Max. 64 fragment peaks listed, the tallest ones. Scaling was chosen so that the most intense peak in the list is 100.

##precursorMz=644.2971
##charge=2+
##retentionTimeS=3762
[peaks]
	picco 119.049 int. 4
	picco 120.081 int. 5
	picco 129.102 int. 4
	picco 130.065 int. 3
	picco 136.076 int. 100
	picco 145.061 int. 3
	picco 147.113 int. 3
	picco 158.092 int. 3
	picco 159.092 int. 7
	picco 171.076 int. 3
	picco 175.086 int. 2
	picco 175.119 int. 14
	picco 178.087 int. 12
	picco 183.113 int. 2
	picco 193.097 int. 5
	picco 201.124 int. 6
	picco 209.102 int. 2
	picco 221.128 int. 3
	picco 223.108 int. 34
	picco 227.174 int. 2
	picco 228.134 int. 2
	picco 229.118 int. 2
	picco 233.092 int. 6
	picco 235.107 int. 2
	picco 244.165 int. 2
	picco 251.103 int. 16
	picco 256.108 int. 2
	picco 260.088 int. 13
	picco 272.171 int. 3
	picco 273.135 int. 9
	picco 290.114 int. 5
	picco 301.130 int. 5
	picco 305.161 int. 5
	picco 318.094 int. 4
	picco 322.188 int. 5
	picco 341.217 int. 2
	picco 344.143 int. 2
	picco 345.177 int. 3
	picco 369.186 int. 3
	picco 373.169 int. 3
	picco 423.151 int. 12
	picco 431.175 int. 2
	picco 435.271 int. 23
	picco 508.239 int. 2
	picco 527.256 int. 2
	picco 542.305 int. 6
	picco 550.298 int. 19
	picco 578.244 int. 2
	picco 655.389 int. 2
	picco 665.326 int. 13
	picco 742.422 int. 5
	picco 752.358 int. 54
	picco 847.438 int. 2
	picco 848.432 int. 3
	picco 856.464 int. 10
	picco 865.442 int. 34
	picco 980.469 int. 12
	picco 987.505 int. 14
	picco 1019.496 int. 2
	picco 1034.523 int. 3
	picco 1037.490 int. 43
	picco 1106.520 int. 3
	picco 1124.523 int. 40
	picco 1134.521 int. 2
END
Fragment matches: 175.119 y1 +R, 322.188 y2 +F, 435.271 y3 +L, 550.298 y4 +D, 665.326 y5 +D, 752.358 y6 +S, 865.442 y7 +I, 980.469 y8 +D, 1037.490 y9 +G, 1124.523 y10 +S, 251.103 b2 +YS, 423.151 b4 +GD, 158.092 y1-NH3, 305.161 y2-NH3, 847.438 y7-H2O, 1106.520 y10-H2O, 233.092 b2-H2O, 290.114 b3-H2O, 223.108 a2, 145.061 internal SG, 183.113 internal IS-H2O, 201.124 internal IS, 229.118 internal DI, 260.088 internal SGD, 318.094 internal SDD, 344.143 internal DDL, 373.169 internal SGDI, 431.175 internal DISD, 120.081 F immonium, 136.076 Y immonium
Likeliest peptide: YSGDISDDLFR
Match confidence: 99%
PTMs: none; Chemical formula: C56H82N14O21; Monoisotopic mass: 1286.5779 Da; Mass error: +1.4 ppm; Bond coverage: 10 of 10; Source protein: Cholesterol side-chain cleavage enzyme, mitochondrial (CYP11A1, P05108); Species: Homo sapiens; Precursor neutral mass: 1286.580 Da

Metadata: The material is from Homo sapiens. Sample conditions: clinical group: histologically normal; time: adult; material: adrenal gland; extract: SDS-PAGE gel protein fractionation; method: gel fractionation, LTQ Orbitrap Elite; fraction: 14. Spectra were acquired by HCD fragmentation.